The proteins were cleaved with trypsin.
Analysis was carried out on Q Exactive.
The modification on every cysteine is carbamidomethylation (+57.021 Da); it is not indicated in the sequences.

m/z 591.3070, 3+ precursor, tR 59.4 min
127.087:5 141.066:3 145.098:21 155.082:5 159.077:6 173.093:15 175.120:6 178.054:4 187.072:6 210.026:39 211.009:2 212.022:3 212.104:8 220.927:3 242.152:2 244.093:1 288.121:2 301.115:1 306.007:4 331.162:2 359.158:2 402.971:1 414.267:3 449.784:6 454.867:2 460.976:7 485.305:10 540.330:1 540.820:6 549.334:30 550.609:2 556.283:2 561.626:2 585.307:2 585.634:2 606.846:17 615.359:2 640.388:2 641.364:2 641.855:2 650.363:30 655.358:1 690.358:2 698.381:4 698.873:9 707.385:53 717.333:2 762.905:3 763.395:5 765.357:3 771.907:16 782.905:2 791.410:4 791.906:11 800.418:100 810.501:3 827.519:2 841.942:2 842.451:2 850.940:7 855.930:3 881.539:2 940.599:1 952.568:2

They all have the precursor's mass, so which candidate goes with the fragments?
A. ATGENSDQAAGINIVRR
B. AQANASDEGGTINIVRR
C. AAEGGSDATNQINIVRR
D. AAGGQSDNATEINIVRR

A, which is ATGENSDQAAGINIVRR. Match counts for b and y ions: 14 for A, 2 for B, 4 for C and 2 for D.

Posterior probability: 0.99
Peak identities: 175.120 = y1, 827.519 = y7, 414.267 = y7++, 449.784 = y8++, 485.305 = y9++, 549.334 = y10++, 606.846 = y11++, 650.363 = y12++, 707.385 = y13++, 771.907 = y14++, 800.418 = y15++, 850.940 = y16++, 173.093 = b2, 359.158 = b4, 640.388 = y5-NH3, 810.501 = y7-NH3, 881.539 = y8-NH3, 952.568 = y9-NH3, 540.820 = y10-NH3++, 641.364 = y12-H2O++, 641.855 = y12-NH3++, 698.381 = y13-H2O++, 698.873 = y13-NH3++, 762.905 = y14-H2O++, 763.395 = y14-NH3++, 791.410 = y15-H2O++, 791.906 = y15-NH3++, 841.942 = y16-H2O++, 155.082 = b2-H2O, 212.104 = b3-H2O, 145.098 = a2, 331.162 = a4, 585.307 = precursor-H2O+++, 585.634 = precursor-NH3+++, 141.066 = int. TG-H2O, 159.077 = int. TG, 187.072 = int. GE, 242.152 = int. AGI, 244.093 = int. EN, 288.121 = int. TGE, 301.115 = int. GEN, 842.451 = y16-H2O++ M+1